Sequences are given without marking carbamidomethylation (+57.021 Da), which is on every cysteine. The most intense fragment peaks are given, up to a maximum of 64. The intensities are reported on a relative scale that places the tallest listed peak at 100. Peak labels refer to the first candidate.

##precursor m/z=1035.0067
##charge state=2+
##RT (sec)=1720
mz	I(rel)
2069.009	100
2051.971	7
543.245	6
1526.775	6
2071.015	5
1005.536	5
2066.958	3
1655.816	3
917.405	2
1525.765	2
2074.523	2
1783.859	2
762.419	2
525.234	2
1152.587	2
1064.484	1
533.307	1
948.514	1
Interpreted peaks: 533.307 [y(5)], 762.419 [y(7) +TQ], 948.514 [y(9) +SV], 1005.536 [y(10) +G], 1152.587 [y(11) +F], 1526.775 [y(14) +PNY], 1655.816 [y(15) +E], 1783.859 [y(16) +Q], 543.245 [b(5)], 917.405 [b(8) +PNY], 1064.484 [b(9) +F], 525.234 [b(5)-H2O], 2069.009 [parent]
Best hit: EGVQEPNYFGSVTQASTVR
P(correct): 90%
PTMs: none; Formula: C89H137N25O32; Matched intensity: 87%; Neutral mass: 2067.999 Da; Order not fixed by the main ion series: E1-V3, P6-Y8, S11-V12, T13-Q14, A15-R19

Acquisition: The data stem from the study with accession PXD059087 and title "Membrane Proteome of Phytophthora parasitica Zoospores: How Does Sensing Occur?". Derived from Phytophthora nicotianae. Conditions of this sample: material: zoospore flagella membrane fraction; time: zoospore stage; medium: V8 liquid medium, then 2% water agar for 7 days, zoospores released in water; extract: membrane-enriched (Mem-PER), SDS-PAGE gel band in-gel tryptic digest. The proteins were cleaved with trypsin. MS instrument: timsTOF Pro.